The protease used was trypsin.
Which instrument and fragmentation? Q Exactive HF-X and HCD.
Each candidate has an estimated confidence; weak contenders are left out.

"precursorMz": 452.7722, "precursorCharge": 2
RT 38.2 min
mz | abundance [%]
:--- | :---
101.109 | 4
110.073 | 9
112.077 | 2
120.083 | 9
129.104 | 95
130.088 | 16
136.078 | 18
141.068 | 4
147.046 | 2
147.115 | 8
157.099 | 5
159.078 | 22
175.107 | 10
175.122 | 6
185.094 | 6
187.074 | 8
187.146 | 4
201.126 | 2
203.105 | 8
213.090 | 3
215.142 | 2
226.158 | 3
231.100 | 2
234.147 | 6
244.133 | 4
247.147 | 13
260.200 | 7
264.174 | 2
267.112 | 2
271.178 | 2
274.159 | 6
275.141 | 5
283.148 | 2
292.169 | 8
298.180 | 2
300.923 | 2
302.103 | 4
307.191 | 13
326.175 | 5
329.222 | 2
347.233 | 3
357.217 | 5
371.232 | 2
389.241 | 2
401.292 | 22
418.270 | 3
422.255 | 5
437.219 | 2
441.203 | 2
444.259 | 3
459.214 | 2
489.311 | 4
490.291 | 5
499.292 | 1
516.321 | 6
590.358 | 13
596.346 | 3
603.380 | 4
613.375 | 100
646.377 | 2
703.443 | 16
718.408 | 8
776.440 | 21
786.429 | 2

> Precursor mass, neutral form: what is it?
The calculation (m/z − 1.00728) × 2 returns 903.530 Da.

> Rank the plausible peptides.
KYPDLLR
Assignment confidence: 98%

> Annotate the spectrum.
613.375 y5; 401.292 y3; 776.440 y6; 136.078 imm(Y); 307.191 y5(2+); 292.169 b2; 175.122 y1; 274.159 b2-H2O; 516.321 y4; 275.141 b2-NH3; 326.175 internal PDL; 101.109 a1; 444.259 prec-NH3(2+); 596.346 y5-NH3; 264.174 a2; 271.178 y2-NH3; 499.292 y4-NH3
Looks chimeric with: TTLTAAISK (2+, m/z 453.27): 147.115 y1; 203.105 b2; 234.147 y2; 347.233 y3; 418.270 y4; 489.311 y5; 590.358 y6; 703.443 y7